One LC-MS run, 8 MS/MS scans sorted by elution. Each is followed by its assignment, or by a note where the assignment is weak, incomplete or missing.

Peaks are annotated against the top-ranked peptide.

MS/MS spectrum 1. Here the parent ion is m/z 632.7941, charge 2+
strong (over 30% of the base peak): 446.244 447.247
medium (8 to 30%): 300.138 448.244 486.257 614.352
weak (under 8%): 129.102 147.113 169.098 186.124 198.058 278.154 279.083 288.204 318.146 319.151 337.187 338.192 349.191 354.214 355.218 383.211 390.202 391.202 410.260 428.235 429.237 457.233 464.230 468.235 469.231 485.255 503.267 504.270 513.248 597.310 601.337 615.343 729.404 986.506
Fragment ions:
288.204  y(2) +IR
601.337  y(5) +NAQ
729.404  y(6) +Q
429.237  y(7)(2+) +Q
986.506  y(8) +E
279.083  b(2) +M[+15.9949]M
Suggested sequence: M[+15.9949]MEQQNAQIR
Posterior probability: 65%
Close rivals: MM[+15.9949]EQQNAQIR, 25%
Species: Methanococcus maripaludis

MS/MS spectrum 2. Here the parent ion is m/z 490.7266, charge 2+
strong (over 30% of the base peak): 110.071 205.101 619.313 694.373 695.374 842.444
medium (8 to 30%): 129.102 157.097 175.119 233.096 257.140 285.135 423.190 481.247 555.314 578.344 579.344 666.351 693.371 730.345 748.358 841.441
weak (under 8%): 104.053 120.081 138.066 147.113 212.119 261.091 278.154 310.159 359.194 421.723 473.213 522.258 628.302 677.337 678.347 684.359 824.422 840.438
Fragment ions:
147.113  y(1) +K
423.190  y(3) +M[+15.9949]E
522.258  y(4) +V
619.313  y(5) +P
310.159  y(5)(2+)
748.358  y(6) +E
233.096  b(2) +TM
129.102  y(1)-H2O
359.194  y(3)-CH4SO
555.314  y(5)-CH4SO
684.359  y(6)-CH4SO
730.345  y(6)-H2O
205.101  a(2)
104.053  immonium M
Suggested sequence: TMEPVM[+15.9949]EK
Posterior probability: 99%
Close rivals: none
Cleavages seen: 5 of 7 | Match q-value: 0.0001 | Species: Methanococcus maripaludis

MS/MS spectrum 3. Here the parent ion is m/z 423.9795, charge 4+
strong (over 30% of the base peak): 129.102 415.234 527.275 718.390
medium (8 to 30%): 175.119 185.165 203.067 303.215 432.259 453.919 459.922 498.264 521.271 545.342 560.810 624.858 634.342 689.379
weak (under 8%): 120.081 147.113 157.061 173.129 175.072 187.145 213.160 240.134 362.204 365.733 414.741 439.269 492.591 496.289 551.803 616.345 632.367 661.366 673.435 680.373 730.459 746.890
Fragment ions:
175.119  y(1) +R
303.215  y(2) +K
432.259  y(3) +E
545.342  y(4) +L
673.435  y(5) +K
730.459  y(6) +G
365.733  y(6)(2+)
439.269  y(7)(2+) +F
496.289  y(8)(2+) +N
560.810  y(9)(2+) +E
624.858  y(10)(2+) +K
689.379  y(11)(2+) +E
459.922  y(11)(3+)
746.890  y(12)(2+) +D
498.264  y(12)(3+)
527.275  y(13)(3+) +S
415.234  y(3)-NH3
551.803  y(9)-H2O(2+)
616.345  y(10)-NH3(2+)
680.373  y(11)-H2O(2+)
173.129  a(2)
175.072  internal SD-CO
203.067  internal SD
120.081  immonium F
Suggested sequence: ISDEKENFGKLEKR
Posterior probability: 99%
Close rivals: none
Cleavages seen: 13 of 13 | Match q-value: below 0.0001 | Species: Methanococcus maripaludis

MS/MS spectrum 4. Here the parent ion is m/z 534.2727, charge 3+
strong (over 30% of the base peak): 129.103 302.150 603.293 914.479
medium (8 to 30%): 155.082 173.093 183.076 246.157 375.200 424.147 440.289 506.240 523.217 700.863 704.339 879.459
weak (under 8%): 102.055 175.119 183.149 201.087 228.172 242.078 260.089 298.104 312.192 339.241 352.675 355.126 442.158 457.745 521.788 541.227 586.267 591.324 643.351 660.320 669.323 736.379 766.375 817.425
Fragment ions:
175.119  y(1) +R
246.157  y(2) +A
375.200  y(3) +E
506.240  y(4) +M
603.293  y(5) +P
302.150  y(5)(2+)
704.339  y(6) +T
352.675  y(6)(2+)
817.425  y(7) +I
914.479  y(8) +P
457.745  y(8)(2+)
521.788  y(9)(2+) +K
643.351  y(12)(2+) +GSV
700.863  y(13)(2+) +D
736.379  y(14)(2+) +A
201.087  b(2) +EA
586.267  y(5)-NH3
183.076  b(2)-H2O
298.104  b(3)-H2O
355.126  b(4)-H2O
442.158  b(5)-H2O
541.227  b(6)-H2O
669.323  b(7)-H2O
766.375  b(8)-H2O
879.459  b(9)-H2O
102.055  a(1)
173.093  a(2)
228.172  internal VK
242.078  internal DGS-H2O
260.089  internal DGS
312.192  internal PIT
339.241  internal KPI
440.289  internal KPIT
Suggested sequence: EADGSVKPITPMEAR
Posterior probability: 99%
Close rivals: none
Cleavages seen: 12 of 14 | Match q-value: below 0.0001 | Species: Methanococcus maripaludis

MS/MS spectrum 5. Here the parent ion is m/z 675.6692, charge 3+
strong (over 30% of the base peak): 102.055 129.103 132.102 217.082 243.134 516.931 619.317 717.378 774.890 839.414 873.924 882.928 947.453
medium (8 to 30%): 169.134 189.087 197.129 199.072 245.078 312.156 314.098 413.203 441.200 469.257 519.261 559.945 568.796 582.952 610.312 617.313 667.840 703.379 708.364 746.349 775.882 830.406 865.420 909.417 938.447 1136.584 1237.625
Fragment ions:
132.102  y(1) +L
617.313  b(5)
746.349  b(6) +E
909.417  b(7) +Y
519.261  b(8)(2+) +K
1136.584  b(9) +V
568.796  b(9)(2+)
1237.625  b(10) +T
619.317  b(10)(2+)
667.840  b(11)(2+) +P
717.378  b(12)(2+) +V
774.890  b(13)(2+) +D
839.414  b(14)(2+) +E
882.928  b(15)(2+) +S
947.453  b(16)(2+) +E
243.134  y(2)-H2O
610.312  b(10)-H2O(2+)
708.364  b(12)-H2O(2+)
830.406  b(14)-H2O(2+)
873.924  b(15)-H2O(2+)
938.447  b(16)-H2O(2+)
169.134  internal PV-CO
189.087  internal ES-CO
197.129  internal PV
199.072  internal ES-H2O
217.082  internal ES
245.078  internal DE
312.156  internal PVD
413.203  internal TPVD
441.200  internal PVDE
102.055  immonium E
Suggested sequence: KNKDMEYKVTPVDESEL
Posterior probability: 99%
Close rivals: none
Cleavages seen: 12 of 16 | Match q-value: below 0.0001 | Species: Methanococcus maripaludis

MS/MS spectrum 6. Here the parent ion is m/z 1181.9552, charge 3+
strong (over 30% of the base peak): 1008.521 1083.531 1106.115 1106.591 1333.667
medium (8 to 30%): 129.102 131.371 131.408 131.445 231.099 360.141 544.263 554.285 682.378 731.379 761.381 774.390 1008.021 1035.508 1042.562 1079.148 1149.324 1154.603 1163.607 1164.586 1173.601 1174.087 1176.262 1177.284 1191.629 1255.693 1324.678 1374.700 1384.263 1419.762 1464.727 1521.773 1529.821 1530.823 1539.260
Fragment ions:
774.390  y(6)
1333.667  y(11)
731.379  y(12)(2+) +K
1008.021  y(17)(2+)
231.099  b(2) +TE
360.141  b(3) +E
544.263  b(5) +IA
1035.508  b(9)
1163.607  b(10) +K
1529.821  b(14)
1106.115  b(20)(2+)
1154.603  b(21)(2+) +P
1176.262  precursor-NH3(3+)
554.285  internal PVDLE
682.378  internal PVDLEK
1008.521  y(17)(2+) 13C
1530.823  b(14) 13C
Suggested sequence: TEEIAYAKEKGIPVPVDLEKPFSIDENLWGR
Posterior probability: 90%
Close rivals: none
Cleavages seen: 10 of 30 | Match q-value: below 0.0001 | Species: Methanococcus maripaludis

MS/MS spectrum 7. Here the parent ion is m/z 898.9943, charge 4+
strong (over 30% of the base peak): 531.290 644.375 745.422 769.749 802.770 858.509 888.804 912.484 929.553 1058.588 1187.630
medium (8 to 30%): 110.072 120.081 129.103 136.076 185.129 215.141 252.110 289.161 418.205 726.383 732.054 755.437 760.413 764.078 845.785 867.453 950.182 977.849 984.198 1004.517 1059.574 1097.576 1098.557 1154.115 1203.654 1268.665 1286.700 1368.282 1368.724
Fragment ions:
289.161  y(2) +NR
418.205  y(3) +E
531.290  y(4) +I
644.375  y(5) +I
745.422  y(6) +T
858.509  y(7) +L
929.553  y(8) +A
1058.588  y(9) +E
1187.630  y(10) +E
1286.700  y(11) +V
185.129  b(2) +LA
1097.576  b(20)(2+)
732.054  b(20)(3+)
1154.115  b(21)(2+) +I
769.749  b(21)(3+)
1203.654  b(22)(2+) +V
802.770  b(22)(3+)
845.785  b(23)(3+) +E
888.804  b(24)(3+) +E
912.484  b(25)(3+) +A
950.182  b(26)(3+) +L
215.141  internal TL
110.072  immonium H
Suggested sequence: LANKLM[+15.9949]ANQNNTGKKHETLAIVEEALTIIENR
Posterior probability: 90%
Close rivals: none
Cleavages seen: 12 of 31 | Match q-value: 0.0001 | Species: Methanococcus maripaludis

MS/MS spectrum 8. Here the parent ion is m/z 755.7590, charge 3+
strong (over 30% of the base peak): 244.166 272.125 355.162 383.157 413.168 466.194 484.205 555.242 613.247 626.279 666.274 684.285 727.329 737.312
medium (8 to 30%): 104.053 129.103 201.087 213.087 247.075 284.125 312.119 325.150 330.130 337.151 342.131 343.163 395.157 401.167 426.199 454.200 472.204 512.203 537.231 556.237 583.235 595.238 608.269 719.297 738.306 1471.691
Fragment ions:
244.166  y(2) +PK
129.103  y(1)-H2O
104.053  immonium M
Suggested sequence: IAYAFKLLLDELKSMGIDPK
Posterior probability: 60%
Close rivals: none

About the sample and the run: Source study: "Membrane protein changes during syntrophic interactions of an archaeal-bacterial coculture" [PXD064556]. Species in the dataset: Nitratidesulfovibrio vulgaris str. Hildenborough and Methanococcus maripaludis S2. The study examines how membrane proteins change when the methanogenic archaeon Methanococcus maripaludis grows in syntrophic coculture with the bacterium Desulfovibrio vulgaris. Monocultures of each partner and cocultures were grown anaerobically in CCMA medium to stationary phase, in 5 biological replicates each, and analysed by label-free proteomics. Conditions of this sample: treatment: monoculture; material: whole cells; medium: CCMA medium, anaerobic, 37 °C; time: stationary phase. The digestion used trypsin. MS instrument: Orbitrap Exploris 480 | fragmentation: HCD.